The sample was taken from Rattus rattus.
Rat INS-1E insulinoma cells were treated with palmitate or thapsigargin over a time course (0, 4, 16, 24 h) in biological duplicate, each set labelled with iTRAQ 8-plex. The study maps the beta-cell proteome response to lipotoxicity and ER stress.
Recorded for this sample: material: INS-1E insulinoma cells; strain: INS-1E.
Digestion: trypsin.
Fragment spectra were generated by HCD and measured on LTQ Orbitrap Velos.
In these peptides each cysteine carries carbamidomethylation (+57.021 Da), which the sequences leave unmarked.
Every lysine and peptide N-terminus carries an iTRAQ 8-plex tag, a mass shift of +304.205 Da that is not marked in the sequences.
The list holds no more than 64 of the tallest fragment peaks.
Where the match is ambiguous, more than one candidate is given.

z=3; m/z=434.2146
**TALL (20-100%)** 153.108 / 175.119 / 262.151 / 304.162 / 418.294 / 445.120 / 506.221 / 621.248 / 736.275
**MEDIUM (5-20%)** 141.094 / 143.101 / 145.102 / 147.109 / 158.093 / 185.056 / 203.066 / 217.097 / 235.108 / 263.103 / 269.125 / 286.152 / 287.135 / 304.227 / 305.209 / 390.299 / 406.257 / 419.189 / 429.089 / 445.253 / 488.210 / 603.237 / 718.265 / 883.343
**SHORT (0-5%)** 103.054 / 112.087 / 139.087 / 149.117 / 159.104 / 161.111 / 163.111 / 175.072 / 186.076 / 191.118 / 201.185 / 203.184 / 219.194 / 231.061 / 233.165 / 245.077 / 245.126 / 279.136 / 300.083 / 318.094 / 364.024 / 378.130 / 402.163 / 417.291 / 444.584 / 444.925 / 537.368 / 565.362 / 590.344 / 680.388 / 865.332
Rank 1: LFDDSDER
Estimated probability: 99%
Next best: none
Elemental formula: C48[13C]7H85N14[15N]O21
Calculated mass: 1299.6250 Da
Precursor mass error: -2.3 ppm
Explained intensity: 64%
Bond coverage: 7 of 7
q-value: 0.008
Observed mass: 1299.622 Da
Order not fixed by the main ion series: none
Assigned peaks:
y2+ 304.162
b1+ 418.294
y6+ 736.275
y5+ 621.248
y1+ 175.119
y4+ 506.221
intact tag 305.209
a1+ 390.299
y6-H2O+ 718.265
int(FD) 263.103
y7+ 883.343
y5-H2O+ 603.237
y3+ 419.189
int(FD-CO) 235.108
int(DS-H2O) 185.056
y2-NH3+ 287.135
y2-H2O+ 286.152
int(DS) 203.066
y1-NH3+ 158.093
y4-H2O+ 488.210
int(DD) 231.061
b2+ 565.362
b3+ 680.388
int(DDS-H2O) 300.083
y7-H2O+ 865.332
a2+ 537.368
y3-NH3+ 402.163
int(DE) 245.077
int(FDD) 378.130
int(DDS) 318.094
int(DS-CO) 175.072
imm(R-NH3) 112.087